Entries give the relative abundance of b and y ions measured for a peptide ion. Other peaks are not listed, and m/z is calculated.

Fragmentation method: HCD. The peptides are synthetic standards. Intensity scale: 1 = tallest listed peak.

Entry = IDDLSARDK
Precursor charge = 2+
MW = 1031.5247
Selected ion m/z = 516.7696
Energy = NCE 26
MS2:
- 147.113 (0.11) = y1
- 229.118 (0.46) = b2
- 262.140 (0.05) = y2
- 344.145 (0.81) = b3
- 345.201 (0.15) = y6++
- 402.714 (0.99) = y7++
- 418.241 (0.07) = y3
- 457.229 (0.08) = b4
- 460.228 (0.88) = y8++
- 489.278 (0.24) = y4
- 544.261 (0.03) = b5
- 576.310 (1.00) = y5
- 689.394 (0.43) = y6
- 771.400 (0.05) = b7
- 804.421 (0.75) = y7
- 886.427 (0.14) = b8
- 919.448 (0.79) = y8

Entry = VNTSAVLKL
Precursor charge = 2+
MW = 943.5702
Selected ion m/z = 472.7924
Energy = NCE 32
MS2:
- 132.102 (0.36) = y1
- 214.119 (0.89) = b2
- 260.197 (1.00) = y2
- 315.166 (0.15) = b3
- 315.713 (0.01) = y6++
- 373.281 (0.58) = y3
- 472.349 (0.25) = y4
- 473.235 (0.29) = b5
- 543.386 (0.37) = y5
- 572.304 (0.04) = b6
- 630.419 (0.44) = y6
- 731.466 (0.81) = y7
- 845.509 (0.63) = y8

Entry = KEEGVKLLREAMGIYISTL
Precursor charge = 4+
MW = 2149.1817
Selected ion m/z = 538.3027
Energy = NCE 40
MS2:
- 132.102 (0.55) = y1
- 233.150 (0.39) = y2
- 258.145 (0.05) = b2
- 320.182 (0.03) = y3
- 387.187 (0.07) = b3
- 444.209 (0.01) = b4
- 481.266 (0.02) = b13+++
- 527.324 (0.02) = b9++
- 543.277 (0.08) = b5
- 591.846 (0.02) = b10++
- 627.364 (0.05) = b11++
- 671.372 (0.04) = b6
- 692.884 (0.07) = b12++
- 721.395 (1.00) = b13++
- 777.937 (0.92) = b14++
- 859.469 (0.30) = b15++
- 897.540 (0.01) = b8
- 1441.783 (0.02) = b13

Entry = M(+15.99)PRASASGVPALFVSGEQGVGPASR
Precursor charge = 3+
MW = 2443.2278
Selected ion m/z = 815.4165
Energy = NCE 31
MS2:
- 175.119 (0.10) = y1
- 244.135 (0.07) = y5++
- 387.682 (0.05) = b8++
- 430.241 (0.29) = y4
- 437.216 (0.17) = b9++
- 485.742 (0.29) = b10++
- 487.262 (0.81) = y5
- 521.261 (0.33) = b11++
- 577.803 (0.33) = b12++
- 586.331 (0.12) = y6
- 643.352 (0.38) = y7
- 651.337 (0.19) = b13++
- 771.411 (0.21) = y8
- 774.356 (0.24) = b8
- 786.412 (0.05) = y16++
- 873.425 (1.00) = b9
- 900.453 (0.12) = y9
- 901.449 (0.05) = b18++
- 957.475 (0.57) = y10
- 1041.515 (0.31) = b11
- 1044.507 (0.90) = y11
- 1143.575 (0.33) = y12
- 1154.599 (0.24) = b12
- 1290.644 (0.21) = y13
- 1301.667 (0.10) = b13
- 1400.735 (0.05) = b14
- 1403.728 (0.05) = y14
- 1571.818 (0.02) = y16

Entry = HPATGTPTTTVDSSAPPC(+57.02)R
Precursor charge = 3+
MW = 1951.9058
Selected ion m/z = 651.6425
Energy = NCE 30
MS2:
- 175.119 (0.04) = y1
- 235.119 (0.07) = b2
- 265.131 (0.23) = y4++
- 382.190 (0.03) = b8++
- 432.202 (0.08) = y3
- 483.238 (0.03) = b10++
- 529.255 (1.00) = y4
- 532.772 (0.01) = b11++
- 565.273 (0.17) = b6
- 590.286 (0.04) = b12++
- 600.292 (0.25) = y5
- 633.802 (0.02) = b13++
- 687.324 (0.19) = y6
- 763.373 (0.08) = b8
- 774.356 (0.24) = y7
- 824.386 (0.01) = y16++
- 864.421 (0.08) = b9
- 889.383 (0.51) = y8
- 965.469 (0.11) = b10
- 988.452 (0.09) = y9
- 1064.537 (0.06) = b11
- 1089.499 (0.04) = y10
- 1179.564 (0.02) = b12
- 1190.547 (0.01) = y11
- 1424.665 (0.01) = b15

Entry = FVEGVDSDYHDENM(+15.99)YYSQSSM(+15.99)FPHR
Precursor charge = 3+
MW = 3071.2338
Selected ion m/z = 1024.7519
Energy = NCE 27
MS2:
- 175.119 (0.30) = y1
- 247.144 (1.00) = b2
- 312.178 (0.08) = y2
- 376.187 (0.25) = b3
- 409.231 (0.64) = y3
- 433.208 (0.33) = b4
- 439.203 (0.05) = y7++
- 503.232 (0.05) = y8++
- 532.277 (0.15) = b5
- 546.748 (0.16) = y9++
- 556.299 (0.20) = y4
- 628.280 (0.15) = y10++
- 647.304 (0.11) = b6
- 703.334 (0.09) = y5
- 709.812 (0.08) = y11++
- 754.302 (0.10) = b13++
- 783.329 (0.05) = y12++
- 790.366 (0.33) = y6
- 827.820 (0.26) = b14++
- 849.362 (0.07) = b8
- 877.398 (0.53) = y7
- 909.352 (0.10) = b15++
- 962.385 (0.14) = y15++
- 990.883 (0.05) = b16++
- 1005.457 (0.25) = y8
- 1030.915 (0.16) = y16++
- 1034.399 (0.05) = b17++
- 1092.489 (0.77) = y9
- 1112.447 (0.21) = y17++
- 1149.485 (0.05) = b10
- 1169.960 (0.05) = y18++
- 1213.476 (0.33) = y19++
- 1255.552 (0.37) = y10
- 1270.990 (0.63) = y20++
- 1320.524 (0.14) = y21++
- 1349.034 (0.57) = y22++
- 1393.554 (0.06) = b12
- 1413.556 (0.83) = y23++
- 1418.616 (0.09) = y11
- 1463.090 (0.05) = y24++
- 1507.597 (0.06) = b13
- 1654.633 (0.06) = b14
- 1980.759 (0.06) = b16

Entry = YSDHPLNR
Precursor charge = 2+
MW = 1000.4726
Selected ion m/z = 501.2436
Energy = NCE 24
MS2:
- 175.119 (0.05) = y1
- 251.103 (0.04) = b2
- 289.162 (0.03) = y2
- 318.682 (0.33) = y5++
- 366.130 (0.03) = b3
- 376.196 (0.23) = y6++
- 402.246 (0.03) = y3
- 419.712 (0.34) = y7++
- 499.299 (1.00) = y4
- 503.188 (0.33) = b4
- 636.358 (0.13) = y5
- 713.325 (0.02) = b6
- 751.385 (0.10) = y6
- 827.368 (0.02) = b7
- 838.417 (0.05) = y7

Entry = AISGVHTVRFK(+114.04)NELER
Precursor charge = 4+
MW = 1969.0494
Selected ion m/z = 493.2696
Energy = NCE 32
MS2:
- 175.119 (0.10) = y1
- 185.128 (0.11) = b2
- 417.246 (0.04) = y3
- 514.943 (0.42) = y11+++
- 547.966 (0.05) = y12+++
- 566.973 (0.07) = y13+++
- 595.983 (1.00) = y14+++
- 603.323 (0.04) = y8++
- 633.678 (0.08) = y15+++
- 652.857 (0.20) = y9++
- 660.331 (0.03) = y5
- 703.381 (0.58) = y10++
- 771.910 (0.47) = y11++
- 821.445 (0.03) = y12++
- 849.955 (0.05) = y13++
- 893.471 (0.06) = y14++

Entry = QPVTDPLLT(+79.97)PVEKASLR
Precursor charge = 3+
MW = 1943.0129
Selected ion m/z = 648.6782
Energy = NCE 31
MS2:
- 175.119 (0.15) = y1
- 226.119 (0.05) = b2
- 287.687 (0.04) = y5++
- 288.203 (0.03) = y2
- 325.187 (0.04) = b3
- 375.235 (0.08) = y3
- 446.272 (0.13) = y4
- 450.269 (0.59) = y8++
- 540.776 (0.06) = y9++
- 574.367 (0.19) = y5
- 597.318 (0.11) = y10++
- 702.387 (1.00) = y12++
- 703.410 (0.40) = y6
- 751.398 (0.05) = b7
- 759.900 (0.13) = y13++
- 802.478 (0.15) = y7
- 810.424 (0.13) = y14++
- 859.958 (0.05) = y15++
- 885.458 (0.04) = b16++
- 899.531 (0.72) = y8
- 1080.545 (0.07) = y9
- 1193.629 (0.03) = y10

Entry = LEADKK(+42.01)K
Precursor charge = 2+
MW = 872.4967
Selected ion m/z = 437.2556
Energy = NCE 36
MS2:
- 147.113 (0.20) = y1
- 243.134 (0.39) = b2
- 316.192 (0.06) = y5++
- 317.218 (1.00) = y2
- 380.714 (0.06) = y6++
- 445.313 (0.37) = y3
- 560.340 (0.25) = y4
- 631.377 (0.66) = y5
- 760.420 (0.35) = y6

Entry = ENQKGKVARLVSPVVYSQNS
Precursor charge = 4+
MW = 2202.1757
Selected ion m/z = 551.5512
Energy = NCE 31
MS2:
- 106.050 (0.12) = y1
- 220.093 (0.18) = y2
- 244.093 (0.02) = b2
- 348.151 (0.01) = y3
- 372.151 (0.02) = b3
- 435.183 (0.02) = y4
- 437.589 (0.05) = b12+++
- 469.940 (0.18) = b13+++
- 502.963 (0.07) = b14+++
- 535.986 (0.06) = b15+++
- 590.340 (0.01) = b16+++
- 612.365 (0.07) = b11++
- 619.351 (0.04) = b17+++
- 655.881 (0.36) = b12++
- 685.363 (0.01) = b6
- 704.407 (0.05) = b13++
- 753.941 (1.00) = b14++
- 759.917 (0.02) = y14++
- 803.475 (0.73) = b15++
- 885.007 (0.08) = b16++
- 928.523 (0.03) = b17++

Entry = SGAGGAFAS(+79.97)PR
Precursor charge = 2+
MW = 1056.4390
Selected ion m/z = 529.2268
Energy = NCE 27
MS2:
- 145.061 (0.53) = b2
- 175.119 (0.09) = y1
- 216.098 (0.36) = b3
- 272.172 (0.76) = y2
- 273.119 (0.22) = b4
- 329.141 (0.12) = y5++
- 330.141 (0.14) = b5
- 401.178 (0.23) = b6
- 421.681 (0.09) = y8++
- 439.170 (0.20) = y3
- 457.200 (0.14) = y9++
- 485.711 (0.06) = y10++
- 510.207 (0.45) = y4
- 548.246 (0.08) = b7
- 657.276 (0.93) = y5
- 728.313 (0.34) = y6
- 785.334 (0.51) = y7
- 842.356 (1.00) = y8
- 913.393 (0.15) = y9